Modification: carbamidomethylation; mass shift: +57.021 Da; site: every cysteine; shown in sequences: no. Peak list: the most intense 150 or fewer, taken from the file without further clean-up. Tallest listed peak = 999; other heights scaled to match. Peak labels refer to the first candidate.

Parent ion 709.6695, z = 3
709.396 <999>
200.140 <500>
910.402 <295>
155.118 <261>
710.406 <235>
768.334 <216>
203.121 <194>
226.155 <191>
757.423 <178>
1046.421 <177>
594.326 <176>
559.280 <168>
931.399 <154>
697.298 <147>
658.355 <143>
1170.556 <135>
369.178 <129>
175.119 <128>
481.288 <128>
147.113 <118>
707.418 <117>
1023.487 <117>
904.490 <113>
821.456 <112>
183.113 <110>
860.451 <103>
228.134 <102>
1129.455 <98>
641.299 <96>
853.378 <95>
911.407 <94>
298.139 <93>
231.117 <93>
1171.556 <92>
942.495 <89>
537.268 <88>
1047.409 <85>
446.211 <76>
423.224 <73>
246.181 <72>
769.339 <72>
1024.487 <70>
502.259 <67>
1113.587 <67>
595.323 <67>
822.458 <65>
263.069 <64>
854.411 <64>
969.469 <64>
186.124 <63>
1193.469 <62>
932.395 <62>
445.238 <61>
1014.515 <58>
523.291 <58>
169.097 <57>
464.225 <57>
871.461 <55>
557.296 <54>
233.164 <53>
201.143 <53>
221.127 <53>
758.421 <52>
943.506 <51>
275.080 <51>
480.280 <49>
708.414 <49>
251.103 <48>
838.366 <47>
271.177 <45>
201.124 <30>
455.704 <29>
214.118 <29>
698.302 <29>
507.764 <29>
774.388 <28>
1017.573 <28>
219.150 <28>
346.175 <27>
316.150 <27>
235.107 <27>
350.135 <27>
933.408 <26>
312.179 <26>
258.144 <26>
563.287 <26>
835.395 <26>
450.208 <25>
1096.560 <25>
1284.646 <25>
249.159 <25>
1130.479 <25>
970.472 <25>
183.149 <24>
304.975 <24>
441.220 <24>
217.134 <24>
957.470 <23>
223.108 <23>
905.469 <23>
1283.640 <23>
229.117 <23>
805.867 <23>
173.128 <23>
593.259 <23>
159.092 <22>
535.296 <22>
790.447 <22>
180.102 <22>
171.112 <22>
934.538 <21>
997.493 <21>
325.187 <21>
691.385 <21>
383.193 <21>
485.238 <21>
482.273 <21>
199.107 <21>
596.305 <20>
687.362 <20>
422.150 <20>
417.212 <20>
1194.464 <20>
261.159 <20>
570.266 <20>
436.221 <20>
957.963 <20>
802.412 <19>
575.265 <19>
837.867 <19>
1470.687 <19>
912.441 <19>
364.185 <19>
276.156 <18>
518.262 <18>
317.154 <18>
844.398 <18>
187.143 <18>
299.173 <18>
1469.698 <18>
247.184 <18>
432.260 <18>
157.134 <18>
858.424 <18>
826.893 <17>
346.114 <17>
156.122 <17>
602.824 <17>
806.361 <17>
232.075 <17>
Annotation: y1 +R 175.119, y2 +H 312.179, y3 +E 441.220, y4 +E 570.266, y5 +A 641.299, y7 +PD 853.378, y8 +G 910.402, y8(2+) 455.704, y9 +L 1023.487, y10 +F 1170.556, y11 +I 1283.640, y13 +GE 1469.698, b2 +VM 231.117, b10 957.470, a2 203.121, y8+i 911.407, y9+i 1024.487, y10+i 1171.556, y11+i 1284.646
Rank 1: VMAGGLEGEIFLGPDAEEHR
Confidence: fairly confident
Precursor mass error: -11.1 ppm
Intensity explained: 16%
Bond coverage: 12 of 19
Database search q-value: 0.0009
Source protein: Uncharacterized protein (DPMN_165466, A0A9D4EWX0)
Position in protein: 47-66
Taxon: Dreissena polymorpha
Neutral mass: 2125.987 Da
Stretches of unproven order: V1-M2, A3-E7, G8-E9, P14-D15

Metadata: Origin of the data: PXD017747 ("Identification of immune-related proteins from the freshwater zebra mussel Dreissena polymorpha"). Sample from Dreissena polymorpha. Protease for the digest: trypsin. Spectra from Q Exactive HF.